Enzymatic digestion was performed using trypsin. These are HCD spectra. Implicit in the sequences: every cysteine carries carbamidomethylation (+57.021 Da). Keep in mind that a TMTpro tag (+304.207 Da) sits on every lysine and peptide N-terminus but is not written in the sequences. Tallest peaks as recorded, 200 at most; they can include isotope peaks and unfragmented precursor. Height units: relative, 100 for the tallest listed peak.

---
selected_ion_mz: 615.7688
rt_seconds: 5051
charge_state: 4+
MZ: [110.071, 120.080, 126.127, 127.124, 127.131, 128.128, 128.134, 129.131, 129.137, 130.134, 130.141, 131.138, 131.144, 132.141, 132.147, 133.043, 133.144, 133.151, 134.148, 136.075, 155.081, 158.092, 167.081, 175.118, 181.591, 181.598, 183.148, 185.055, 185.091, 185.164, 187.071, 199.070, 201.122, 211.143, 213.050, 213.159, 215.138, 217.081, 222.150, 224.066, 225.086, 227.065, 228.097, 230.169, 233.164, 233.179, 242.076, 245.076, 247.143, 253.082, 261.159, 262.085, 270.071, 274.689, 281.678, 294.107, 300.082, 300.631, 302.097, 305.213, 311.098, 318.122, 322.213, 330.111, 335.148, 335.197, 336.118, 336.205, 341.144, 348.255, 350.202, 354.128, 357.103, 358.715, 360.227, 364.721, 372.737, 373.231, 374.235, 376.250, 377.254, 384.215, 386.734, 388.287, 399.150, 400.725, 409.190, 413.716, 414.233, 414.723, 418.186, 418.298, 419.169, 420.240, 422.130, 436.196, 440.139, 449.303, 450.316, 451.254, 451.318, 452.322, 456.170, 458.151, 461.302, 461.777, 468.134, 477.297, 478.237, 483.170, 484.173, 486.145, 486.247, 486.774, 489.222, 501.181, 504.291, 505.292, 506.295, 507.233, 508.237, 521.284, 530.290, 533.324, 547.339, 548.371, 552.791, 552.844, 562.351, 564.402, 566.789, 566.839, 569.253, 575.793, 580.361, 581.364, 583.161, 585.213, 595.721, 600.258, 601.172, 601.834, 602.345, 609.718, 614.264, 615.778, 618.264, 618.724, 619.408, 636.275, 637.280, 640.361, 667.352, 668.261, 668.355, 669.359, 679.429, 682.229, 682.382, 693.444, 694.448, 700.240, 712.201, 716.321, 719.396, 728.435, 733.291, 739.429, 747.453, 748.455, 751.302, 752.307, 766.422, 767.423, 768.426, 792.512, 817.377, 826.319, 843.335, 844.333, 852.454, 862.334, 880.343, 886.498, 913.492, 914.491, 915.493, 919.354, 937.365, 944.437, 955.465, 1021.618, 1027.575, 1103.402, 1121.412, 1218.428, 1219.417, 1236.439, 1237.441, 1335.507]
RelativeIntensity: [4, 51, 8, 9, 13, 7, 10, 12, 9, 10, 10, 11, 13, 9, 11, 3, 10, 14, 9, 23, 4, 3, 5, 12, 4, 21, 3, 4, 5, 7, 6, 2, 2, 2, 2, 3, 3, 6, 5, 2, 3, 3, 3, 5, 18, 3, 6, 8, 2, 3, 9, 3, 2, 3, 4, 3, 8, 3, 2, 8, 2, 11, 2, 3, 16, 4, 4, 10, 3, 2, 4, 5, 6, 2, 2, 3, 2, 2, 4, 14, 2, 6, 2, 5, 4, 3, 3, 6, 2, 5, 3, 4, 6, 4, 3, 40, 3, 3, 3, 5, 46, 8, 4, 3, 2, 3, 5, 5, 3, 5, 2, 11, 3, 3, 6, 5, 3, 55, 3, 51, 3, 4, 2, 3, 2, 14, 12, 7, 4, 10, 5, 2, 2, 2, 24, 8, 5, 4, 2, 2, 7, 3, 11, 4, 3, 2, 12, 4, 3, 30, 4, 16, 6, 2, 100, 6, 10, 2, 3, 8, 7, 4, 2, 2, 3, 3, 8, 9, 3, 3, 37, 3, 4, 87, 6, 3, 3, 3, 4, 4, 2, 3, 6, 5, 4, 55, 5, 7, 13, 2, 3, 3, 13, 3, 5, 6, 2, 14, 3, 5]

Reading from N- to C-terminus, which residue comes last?
Residue: arginine (R).

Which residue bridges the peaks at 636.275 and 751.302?
Between the peaks lies a gap of 115.027, matching aspartate (D), for which the residue mass is 115.027.

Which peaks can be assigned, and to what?
120.080 imm. F
126.127 reporter
127.124 reporter
127.131 reporter
128.128 reporter
128.134 reporter
129.131 reporter
129.137 reporter
130.134 reporter
130.141 reporter
131.138 reporter
131.144 reporter
132.141 reporter
132.147 reporter
133.043 imm. C(cam)
133.144 reporter
133.151 reporter
134.148 reporter
136.075 imm. Y
158.092 y1-NH3+
175.118 y1+
185.164 internal-IV-CO
187.071 internal-GE
213.159 internal-IV
217.081 internal-ED-CO
227.065 internal-ED-H2O
233.164 internal-FI-CO
245.076 internal-ED
247.143 internal-VF
261.159 internal-FI
262.085 internal-TC
302.097 internal-DGE
305.213 cleaved tag
318.122 y2-NH3+
335.148 y2+
348.255 a1+
360.227 internal-VFI
376.250 b1+
377.254 b1+ M+1
418.186 y3-H2O+
419.169 y3-NH3+
436.196 y3+
477.297 a2+
489.222 y4-H2O+
505.292 b2+
506.295 b2+ M+1
507.233 y4+
508.237 y4+ M+1
618.264 y5-H2O+
618.724 y11-H3PO4++
636.275 y5+
637.280 y5+ M+1
640.361 a3+
668.261 y12-H3PO4++
668.355 b3+
669.359 b3+ M+1
733.291 y6-H2O+
739.429 a4+
751.302 y6+
752.307 y6+ M+1
767.423 b4+
768.426 b4+ M+1
862.334 y7-H2O+
880.343 y7+
886.498 a5+
914.491 b5+
915.493 b5+ M+1
919.354 y8-H2O+
937.365 y8+
1027.575 b6+
1121.412 y10-H3PO4+
1236.439 y11-H3PO4+
1237.441 y11-H3PO4+ M+1
1335.507 y12-H3PO4+

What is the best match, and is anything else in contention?
AEYVFIVDS(+79.97)DGEDEATCR
Match confidence: 99%
Alternatives: none in contention

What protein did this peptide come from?
Muscular LMNA-interacting protein (Mlip, Q5FW52), residues 121 to 138.

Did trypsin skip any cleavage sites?
None were missed.

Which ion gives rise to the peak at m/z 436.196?
The ion y3+ gives the peak at m/z 436.196; it corresponds to the last 3 residues (TCR), charge 1+.